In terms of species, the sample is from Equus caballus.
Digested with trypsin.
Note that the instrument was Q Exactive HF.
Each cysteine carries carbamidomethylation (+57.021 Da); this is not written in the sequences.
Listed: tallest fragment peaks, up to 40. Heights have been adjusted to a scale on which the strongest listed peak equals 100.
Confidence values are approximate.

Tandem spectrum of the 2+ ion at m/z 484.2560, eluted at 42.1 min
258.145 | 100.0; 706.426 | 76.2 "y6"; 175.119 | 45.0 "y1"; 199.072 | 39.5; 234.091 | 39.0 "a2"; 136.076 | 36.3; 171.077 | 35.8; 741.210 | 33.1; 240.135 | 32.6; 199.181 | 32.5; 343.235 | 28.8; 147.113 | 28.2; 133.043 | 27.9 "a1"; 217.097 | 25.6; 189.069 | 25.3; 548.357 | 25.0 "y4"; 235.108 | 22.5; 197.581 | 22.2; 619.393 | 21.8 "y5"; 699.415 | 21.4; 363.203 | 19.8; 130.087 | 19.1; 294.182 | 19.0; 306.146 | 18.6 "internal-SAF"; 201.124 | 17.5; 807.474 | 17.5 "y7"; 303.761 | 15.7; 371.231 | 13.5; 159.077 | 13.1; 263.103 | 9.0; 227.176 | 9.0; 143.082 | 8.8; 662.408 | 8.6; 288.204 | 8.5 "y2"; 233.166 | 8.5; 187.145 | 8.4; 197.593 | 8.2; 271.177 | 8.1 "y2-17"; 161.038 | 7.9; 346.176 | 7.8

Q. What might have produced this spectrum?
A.
1. CTSAFLLR 99%

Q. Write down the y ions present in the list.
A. y1, y2, y4, y5, y6 and y7.

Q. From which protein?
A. Biliverdin reductase B (BLVRB, F7D2D9), residues 125 to 132.